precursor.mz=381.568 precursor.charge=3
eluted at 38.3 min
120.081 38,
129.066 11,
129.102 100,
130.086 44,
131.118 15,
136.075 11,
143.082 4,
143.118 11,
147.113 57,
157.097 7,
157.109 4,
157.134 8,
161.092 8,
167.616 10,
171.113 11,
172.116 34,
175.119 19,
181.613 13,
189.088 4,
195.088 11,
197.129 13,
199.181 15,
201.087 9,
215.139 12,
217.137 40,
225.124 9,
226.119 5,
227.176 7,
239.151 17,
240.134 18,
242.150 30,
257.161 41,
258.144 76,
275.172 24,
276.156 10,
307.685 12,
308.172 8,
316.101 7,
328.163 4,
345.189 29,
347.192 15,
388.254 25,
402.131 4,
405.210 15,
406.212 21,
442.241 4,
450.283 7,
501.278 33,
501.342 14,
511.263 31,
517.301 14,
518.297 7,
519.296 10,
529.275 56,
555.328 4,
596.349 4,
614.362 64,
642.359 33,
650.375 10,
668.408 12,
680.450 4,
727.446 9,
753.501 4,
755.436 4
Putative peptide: STRPSLLIQK
Match probability: 99%
Also possible: none close
Monoisotopic mass: 1141.6819 Da | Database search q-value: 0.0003 | Neutral mass: 1141.682 Da | Residues whose order the peaks leave open: S1-T2
Ions assigned: y_1-H2O = 129.102; y_2-NH3 = 258.144; a_6 = 614.362; y_1 = 147.113; b_5 = 529.275; y_1-NH3 = 130.086; y_2-H2O = 257.161; b_6 = 642.359; a_5 = 501.278; b_5-H2O = 511.263; b_3 = 345.189; y_3 = 388.254; y_2 = 275.172; y_4 = 501.342; a_7 = 727.446; a_2 = 161.092; b_3-NH3 = 328.163; b_2 = 189.088; b_4 = 442.241; b_7 = 755.436

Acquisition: Peptides were produced with trypsin as the protease. Spectra were acquired by HCD fragmentation; the instrument was Q Exactive.